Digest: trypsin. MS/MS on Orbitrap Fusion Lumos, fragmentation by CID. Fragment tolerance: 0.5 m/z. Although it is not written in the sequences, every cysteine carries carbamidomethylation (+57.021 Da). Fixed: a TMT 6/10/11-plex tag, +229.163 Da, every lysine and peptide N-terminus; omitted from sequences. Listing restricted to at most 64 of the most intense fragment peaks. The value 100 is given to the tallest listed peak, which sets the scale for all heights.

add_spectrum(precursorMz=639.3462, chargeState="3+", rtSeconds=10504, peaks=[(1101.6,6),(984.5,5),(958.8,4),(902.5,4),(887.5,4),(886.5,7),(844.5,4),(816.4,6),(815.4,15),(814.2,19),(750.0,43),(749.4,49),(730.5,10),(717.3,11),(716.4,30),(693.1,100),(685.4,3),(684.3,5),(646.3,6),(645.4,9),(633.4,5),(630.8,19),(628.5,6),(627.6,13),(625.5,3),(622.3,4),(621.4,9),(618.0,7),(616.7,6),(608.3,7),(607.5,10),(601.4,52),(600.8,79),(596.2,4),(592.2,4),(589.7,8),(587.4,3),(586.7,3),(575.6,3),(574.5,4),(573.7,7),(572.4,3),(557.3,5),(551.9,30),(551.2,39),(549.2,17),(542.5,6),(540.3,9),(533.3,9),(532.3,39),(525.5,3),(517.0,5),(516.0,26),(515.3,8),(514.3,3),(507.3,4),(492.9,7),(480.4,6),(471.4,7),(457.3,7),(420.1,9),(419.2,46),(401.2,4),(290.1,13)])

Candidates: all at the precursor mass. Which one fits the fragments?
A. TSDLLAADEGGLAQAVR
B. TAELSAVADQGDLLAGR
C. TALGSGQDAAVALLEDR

C. How many b and y ions match? 3 for A, 2 for B and 12 for C.

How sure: 0.99
Matched peaks: 290.1 [y2] | 401.2 [y3-H2O] | 419.2 [y3] | 420.1 [y3 M+1] | 480.4 [b8 2+] | 514.3 [y4-H2O] | 515.3 [b3 or y4-NH3] | 516.0 [b9 2+] | 532.3 [y4] | 533.3 [y4 M+1] | 551.2 [b10 2+] | 572.4 [b4] | 600.8 [y11 2+ or b11 2+] | 627.6 [b12-H2O 2+] | 645.4 [y5] | 693.1 [b13 2+] | 716.4 [y6 or b6] | 749.4 [b14 2+] | 814.2 [b15 2+] | 815.4 [y7] | 816.4 [y7 M+1] | 844.5 [b7] | 886.5 [y8] | 887.5 [y8 M+1] | 1101.6 [b10]